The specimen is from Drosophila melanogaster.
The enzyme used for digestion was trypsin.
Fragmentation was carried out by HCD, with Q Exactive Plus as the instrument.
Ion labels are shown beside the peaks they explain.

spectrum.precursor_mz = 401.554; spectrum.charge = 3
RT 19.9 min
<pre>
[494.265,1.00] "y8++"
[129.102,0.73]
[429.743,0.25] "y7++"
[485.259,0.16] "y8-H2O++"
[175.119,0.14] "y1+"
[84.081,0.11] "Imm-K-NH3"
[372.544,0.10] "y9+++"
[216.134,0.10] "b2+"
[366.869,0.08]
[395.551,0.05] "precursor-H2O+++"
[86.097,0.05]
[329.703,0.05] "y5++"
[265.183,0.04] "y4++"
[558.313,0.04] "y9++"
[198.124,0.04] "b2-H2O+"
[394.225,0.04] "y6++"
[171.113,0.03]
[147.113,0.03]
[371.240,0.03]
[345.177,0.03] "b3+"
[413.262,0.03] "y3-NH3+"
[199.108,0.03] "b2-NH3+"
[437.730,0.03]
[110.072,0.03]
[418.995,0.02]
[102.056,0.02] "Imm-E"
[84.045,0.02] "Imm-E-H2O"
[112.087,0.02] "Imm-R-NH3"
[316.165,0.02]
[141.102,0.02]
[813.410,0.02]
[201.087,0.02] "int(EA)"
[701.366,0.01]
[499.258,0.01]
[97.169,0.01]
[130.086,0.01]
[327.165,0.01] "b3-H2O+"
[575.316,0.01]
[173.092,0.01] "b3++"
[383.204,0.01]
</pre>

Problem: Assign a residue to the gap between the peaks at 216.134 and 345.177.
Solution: The gap comes to 129.043. The residue that fits is glutamate (E), residue mass 129.043.

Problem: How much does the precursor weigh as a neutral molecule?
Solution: The expression (m/z − 1.00728) × 3 evaluates to 1201.640 Da.

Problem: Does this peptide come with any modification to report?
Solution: No, none to report.

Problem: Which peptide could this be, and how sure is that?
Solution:
1. SKEAEEVVRR, 99%